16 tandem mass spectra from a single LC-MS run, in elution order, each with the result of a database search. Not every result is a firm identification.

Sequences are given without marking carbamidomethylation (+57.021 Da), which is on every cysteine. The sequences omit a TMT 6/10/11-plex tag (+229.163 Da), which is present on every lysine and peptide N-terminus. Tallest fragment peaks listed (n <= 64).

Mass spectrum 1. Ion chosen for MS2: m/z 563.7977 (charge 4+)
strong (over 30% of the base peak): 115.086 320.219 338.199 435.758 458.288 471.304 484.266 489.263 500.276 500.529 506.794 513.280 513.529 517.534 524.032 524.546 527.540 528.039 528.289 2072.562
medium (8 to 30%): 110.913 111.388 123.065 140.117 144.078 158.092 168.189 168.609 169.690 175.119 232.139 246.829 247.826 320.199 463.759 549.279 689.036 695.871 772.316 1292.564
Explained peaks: -
Match: unidentified
Neutral mass: 2251.162 Da

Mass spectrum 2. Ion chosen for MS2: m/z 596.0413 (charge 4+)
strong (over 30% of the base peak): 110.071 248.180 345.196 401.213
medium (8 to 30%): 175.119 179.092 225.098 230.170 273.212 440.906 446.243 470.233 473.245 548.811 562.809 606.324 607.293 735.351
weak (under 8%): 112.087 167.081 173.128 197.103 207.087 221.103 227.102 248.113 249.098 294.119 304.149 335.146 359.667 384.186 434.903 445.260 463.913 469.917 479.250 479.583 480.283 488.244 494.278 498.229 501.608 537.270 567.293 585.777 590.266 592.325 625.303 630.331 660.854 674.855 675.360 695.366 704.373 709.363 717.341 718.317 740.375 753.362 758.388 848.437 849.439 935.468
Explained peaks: -
Match: not identified
Neutral mass: 2380.136 Da

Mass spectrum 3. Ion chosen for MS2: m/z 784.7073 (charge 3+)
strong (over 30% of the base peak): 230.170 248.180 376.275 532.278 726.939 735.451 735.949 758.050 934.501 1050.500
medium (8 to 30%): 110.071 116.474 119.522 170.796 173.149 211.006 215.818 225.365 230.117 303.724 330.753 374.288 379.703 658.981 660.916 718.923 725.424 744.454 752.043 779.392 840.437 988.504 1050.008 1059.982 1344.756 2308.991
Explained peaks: -
Match: unknown
Neutral mass: 2351.100 Da

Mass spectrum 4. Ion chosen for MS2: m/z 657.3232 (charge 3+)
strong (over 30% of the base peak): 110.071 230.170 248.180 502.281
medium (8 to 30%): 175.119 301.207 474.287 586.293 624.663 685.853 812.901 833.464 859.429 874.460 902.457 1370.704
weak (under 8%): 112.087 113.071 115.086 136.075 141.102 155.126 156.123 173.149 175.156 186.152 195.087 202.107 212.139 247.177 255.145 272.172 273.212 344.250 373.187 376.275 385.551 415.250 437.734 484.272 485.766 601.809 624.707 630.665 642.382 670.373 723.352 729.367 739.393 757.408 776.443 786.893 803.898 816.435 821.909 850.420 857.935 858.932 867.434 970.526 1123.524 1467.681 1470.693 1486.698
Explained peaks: -
Match: no confident match
Neutral mass: 1968.948 Da

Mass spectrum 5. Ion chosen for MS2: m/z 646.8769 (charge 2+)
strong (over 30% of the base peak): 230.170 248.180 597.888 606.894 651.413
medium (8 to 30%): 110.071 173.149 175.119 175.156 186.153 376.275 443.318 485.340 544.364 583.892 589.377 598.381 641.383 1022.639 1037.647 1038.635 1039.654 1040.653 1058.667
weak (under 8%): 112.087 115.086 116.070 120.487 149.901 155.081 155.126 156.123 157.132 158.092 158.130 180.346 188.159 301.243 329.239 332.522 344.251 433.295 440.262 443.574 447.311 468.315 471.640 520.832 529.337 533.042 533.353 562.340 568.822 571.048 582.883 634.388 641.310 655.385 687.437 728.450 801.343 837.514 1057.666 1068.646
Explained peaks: -
Match: no peptide assigned
Neutral mass: 1291.739 Da

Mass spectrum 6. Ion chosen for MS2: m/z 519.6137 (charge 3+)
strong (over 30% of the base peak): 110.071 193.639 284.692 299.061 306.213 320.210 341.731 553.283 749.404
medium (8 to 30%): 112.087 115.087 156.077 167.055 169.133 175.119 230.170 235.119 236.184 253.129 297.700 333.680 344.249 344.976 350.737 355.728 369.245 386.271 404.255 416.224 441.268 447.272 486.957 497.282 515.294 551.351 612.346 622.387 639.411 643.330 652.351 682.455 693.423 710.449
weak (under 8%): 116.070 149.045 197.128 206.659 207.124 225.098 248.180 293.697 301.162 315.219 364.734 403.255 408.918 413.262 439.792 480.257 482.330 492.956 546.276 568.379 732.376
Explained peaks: -
Match: none found
Neutral mass: 1555.819 Da

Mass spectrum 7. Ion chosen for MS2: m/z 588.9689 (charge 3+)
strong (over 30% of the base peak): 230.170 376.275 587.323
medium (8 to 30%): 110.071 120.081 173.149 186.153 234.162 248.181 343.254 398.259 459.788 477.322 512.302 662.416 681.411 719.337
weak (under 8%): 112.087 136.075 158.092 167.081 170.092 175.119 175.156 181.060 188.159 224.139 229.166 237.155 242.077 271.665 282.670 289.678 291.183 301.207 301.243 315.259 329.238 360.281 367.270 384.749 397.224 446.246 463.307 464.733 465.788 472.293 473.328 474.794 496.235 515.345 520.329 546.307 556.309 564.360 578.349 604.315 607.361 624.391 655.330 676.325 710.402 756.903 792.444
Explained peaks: y1 = 376.275; b2 = 446.246; b4 = 604.315; b5 = 719.337; y2-NH3 = 515.345; y3-NH3 = 662.416; y6-H3PO4++ = 474.794; p-H3PO4+++ = 556.309; imm R-NH3 = 112.087; imm F = 120.081; whole tag = 230.170
Match: SETGDSS[Phospho]IFRK
Confidence in the match: 30%
Not ruled out: SETGDS[Phospho]SIFRK (confidence 25%); other (confidence 45%)
The doubt is over which residue is modified.
Neutral mass: 1763.885 Da

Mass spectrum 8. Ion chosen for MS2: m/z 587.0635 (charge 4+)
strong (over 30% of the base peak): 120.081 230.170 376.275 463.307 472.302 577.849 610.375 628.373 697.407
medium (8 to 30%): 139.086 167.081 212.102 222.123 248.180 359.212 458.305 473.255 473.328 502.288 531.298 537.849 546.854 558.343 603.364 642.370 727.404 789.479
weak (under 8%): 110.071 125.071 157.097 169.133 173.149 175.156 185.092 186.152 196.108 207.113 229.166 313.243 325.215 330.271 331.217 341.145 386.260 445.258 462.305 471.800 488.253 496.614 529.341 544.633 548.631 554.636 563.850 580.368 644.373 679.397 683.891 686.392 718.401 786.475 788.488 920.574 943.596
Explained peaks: y1 = 376.275; y2 = 463.307; y3 = 610.375; y4 = 697.407; b1 = 359.212; b2 = 473.255; b4 = 943.596; b4++ = 472.302; b6++ = 577.849; b7++ = 642.370; y4-H2O = 679.397; b8-H3PO4++ = 683.891; b9-H3PO4++ = 727.404; a1 = 331.217; a2 = 445.258; a3 = 558.343; int SP-CO = 157.097; int SP-H2O = 167.081; int SP = 185.092; int PN = 212.102; int PNE = 341.145; imm F = 120.081; whole tag = 230.170
Match: ENIKPNET[Phospho]SPSFSK
Confidence in the match: 55%
Not ruled out: ENIKPNETS[Phospho]PSFSK (confidence 45%)
The doubt is over which residue is modified.
From protein: Ataxin-2 (ATXN2, Q99700)
Protein's organism: Homo sapiens
Neutral mass: 2344.225 Da

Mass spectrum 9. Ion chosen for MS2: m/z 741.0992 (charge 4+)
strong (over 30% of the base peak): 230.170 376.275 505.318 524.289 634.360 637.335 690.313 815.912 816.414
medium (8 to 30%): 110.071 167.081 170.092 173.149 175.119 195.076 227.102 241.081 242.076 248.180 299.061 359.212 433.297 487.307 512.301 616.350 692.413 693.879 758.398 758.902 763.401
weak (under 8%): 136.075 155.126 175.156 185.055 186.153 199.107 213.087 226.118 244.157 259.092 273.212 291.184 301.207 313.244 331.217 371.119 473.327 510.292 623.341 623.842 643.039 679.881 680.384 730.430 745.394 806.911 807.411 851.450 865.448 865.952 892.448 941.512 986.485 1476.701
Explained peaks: -
Match: unknown
Neutral mass: 2960.368 Da

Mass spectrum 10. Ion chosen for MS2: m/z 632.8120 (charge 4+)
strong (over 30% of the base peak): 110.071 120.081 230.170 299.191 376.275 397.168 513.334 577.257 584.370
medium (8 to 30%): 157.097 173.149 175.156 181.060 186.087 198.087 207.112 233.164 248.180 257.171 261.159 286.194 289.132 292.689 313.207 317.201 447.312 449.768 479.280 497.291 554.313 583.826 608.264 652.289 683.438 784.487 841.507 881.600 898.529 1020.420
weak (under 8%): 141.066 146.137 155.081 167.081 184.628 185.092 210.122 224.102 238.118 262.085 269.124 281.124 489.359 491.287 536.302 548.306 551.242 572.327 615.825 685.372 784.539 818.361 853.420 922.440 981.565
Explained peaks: -
Match: no reliable match
Neutral mass: 2527.219 Da

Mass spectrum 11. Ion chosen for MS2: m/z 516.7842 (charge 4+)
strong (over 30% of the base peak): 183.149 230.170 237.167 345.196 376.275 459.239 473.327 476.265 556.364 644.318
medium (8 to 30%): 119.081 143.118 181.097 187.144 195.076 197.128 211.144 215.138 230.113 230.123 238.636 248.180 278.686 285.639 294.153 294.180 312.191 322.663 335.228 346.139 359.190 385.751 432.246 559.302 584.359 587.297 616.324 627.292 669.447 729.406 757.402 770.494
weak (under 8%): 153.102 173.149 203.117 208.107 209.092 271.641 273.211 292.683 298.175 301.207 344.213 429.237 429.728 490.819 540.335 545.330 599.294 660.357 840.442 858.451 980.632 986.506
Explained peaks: -
Match: none found
Neutral mass: 2063.108 Da

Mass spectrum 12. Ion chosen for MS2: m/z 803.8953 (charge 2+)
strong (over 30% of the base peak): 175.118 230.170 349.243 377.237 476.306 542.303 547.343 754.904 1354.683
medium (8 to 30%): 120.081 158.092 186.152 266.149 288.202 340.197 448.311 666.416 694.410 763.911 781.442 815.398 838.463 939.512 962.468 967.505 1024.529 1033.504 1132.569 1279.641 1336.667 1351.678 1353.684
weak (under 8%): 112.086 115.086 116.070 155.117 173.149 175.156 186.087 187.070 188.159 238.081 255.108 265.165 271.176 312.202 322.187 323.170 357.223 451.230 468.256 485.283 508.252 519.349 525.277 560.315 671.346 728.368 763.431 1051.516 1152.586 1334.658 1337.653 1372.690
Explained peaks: y1 = 175.118; y2 = 288.202; b1 = 377.237; b2 = 476.306; b3 = 547.343; b4 = 694.410; b5 = 781.442; b6 = 838.463; b7 = 967.505; b8 = 1024.529; b9 = 1152.586; y1-NH3 = 158.092; y2-NH3 = 271.176; y3-H3PO4 = 357.223; y4-H3PO4 = 485.283; y5-H3PO4 = 542.303; y6-H3PO4 = 671.346; y7-H3PO4 = 728.368; y8-H3PO4 = 815.398; y9-H3PO4 = 962.468; y10-H3PO4 = 1033.504; y11-H3PO4 = 1132.569; b5-H2O = 763.431; a1 = 349.243; a2 = 448.311; a3 = 519.349; a4 = 666.416; a7 = 939.512; p-H3PO4++ = 754.904; int GQ = 186.087; int GE = 187.070; imm R-NH3 = 112.086; imm F = 120.081; whole tag = 230.170
Match: FVAFSGEGQS[Phospho]LR
Confidence in the match: 99%
Molecular formula: C66[13C]4H109N17[15N]O23P
Mass error: +0.3 ppm
Cleavages seen: 11 of 11
From protein: Ubiquitin recognition factor in ER-associated degradation protein 1 (UFD1, Q92890)
Protein's organism: Homo sapiens
Neutral mass: 1605.776 Da

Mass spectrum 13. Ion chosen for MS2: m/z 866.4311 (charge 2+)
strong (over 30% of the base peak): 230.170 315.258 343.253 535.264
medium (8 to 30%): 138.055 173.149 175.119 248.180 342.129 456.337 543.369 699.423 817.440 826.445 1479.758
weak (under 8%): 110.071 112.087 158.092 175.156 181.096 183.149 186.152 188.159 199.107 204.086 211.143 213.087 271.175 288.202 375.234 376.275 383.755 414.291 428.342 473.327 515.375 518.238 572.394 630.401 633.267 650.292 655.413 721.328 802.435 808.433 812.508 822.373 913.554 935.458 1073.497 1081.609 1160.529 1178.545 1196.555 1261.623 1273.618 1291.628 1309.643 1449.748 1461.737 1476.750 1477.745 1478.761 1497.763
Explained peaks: y1 = 175.119; y2 = 288.202; y3 = 375.234; y4 = 535.264; y5 = 650.292; y6 = 721.328; y7 = 822.373; y8 = 935.458; b1 = 343.253; b2 = 456.337; b3 = 543.369; b4 = 630.401; y1-NH3 = 158.092; y2-NH3 = 271.175; y4-NH3 = 518.238; y5-NH3 = 633.267; y11-H3PO4 = 1178.545; y12-H3PO4 = 1291.628; b5-H3PO4 = 699.423; b6-H3PO4 = 812.508; b7-H3PO4 = 913.554; a1 = 315.258; a2 = 428.342; a3 = 515.375; p-H3PO4++ = 817.440; imm R-NH3 = 112.087; whole tag = 230.170
Match: LLSSS[Phospho]LTADCSLR
Confidence in the match: 95%
Molecular formula: C66[13C]4H124N18[15N]O27PS
Mass error: -0.0 ppm
Cleavages seen: 12 of 12
From protein: N-alpha-acetyltransferase 30 (NAA30, Q147X3)
Protein's organism: Homo sapiens
Neutral mass: 1730.848 Da

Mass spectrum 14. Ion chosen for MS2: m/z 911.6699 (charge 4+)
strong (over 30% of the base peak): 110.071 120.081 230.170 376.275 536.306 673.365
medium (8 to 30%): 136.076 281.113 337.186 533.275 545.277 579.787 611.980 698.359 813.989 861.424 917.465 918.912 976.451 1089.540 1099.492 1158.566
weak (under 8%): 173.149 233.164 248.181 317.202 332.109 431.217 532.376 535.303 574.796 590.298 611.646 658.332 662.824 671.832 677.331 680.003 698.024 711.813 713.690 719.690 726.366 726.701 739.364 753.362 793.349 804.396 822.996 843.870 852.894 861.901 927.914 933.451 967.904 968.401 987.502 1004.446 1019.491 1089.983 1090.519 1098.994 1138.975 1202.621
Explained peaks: -
Match: unknown
Neutral mass: 3642.650 Da

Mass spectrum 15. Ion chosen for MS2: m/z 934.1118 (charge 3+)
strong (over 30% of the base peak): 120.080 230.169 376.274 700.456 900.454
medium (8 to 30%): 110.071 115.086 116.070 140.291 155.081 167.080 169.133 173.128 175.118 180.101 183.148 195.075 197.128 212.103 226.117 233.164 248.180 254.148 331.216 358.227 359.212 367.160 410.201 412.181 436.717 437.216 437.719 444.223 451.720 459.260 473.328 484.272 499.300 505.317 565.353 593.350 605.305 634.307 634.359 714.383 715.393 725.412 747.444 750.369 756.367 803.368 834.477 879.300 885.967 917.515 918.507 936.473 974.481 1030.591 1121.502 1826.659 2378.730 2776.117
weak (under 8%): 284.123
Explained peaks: -
Match: unidentified
Neutral mass: 2799.314 Da

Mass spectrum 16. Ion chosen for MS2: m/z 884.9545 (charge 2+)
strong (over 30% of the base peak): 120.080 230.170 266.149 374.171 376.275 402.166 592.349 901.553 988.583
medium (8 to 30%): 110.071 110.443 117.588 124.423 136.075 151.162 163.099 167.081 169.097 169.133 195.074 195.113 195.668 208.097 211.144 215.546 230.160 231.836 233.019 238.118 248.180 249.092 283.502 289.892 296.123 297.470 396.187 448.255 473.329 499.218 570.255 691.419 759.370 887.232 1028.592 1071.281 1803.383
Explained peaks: -
Match: not identified
Neutral mass: 1767.894 Da

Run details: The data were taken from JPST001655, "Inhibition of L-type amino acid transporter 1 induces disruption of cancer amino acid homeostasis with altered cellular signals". This one is from Homo sapiens. Sample conditions: material: biliary tract cancer cells; strain: KKU-100; time: 15 min; extract: Fe(III)-IMAC phosphopeptide enrichment. enzyme=trypsin. Note that the instrument was Q Exactive.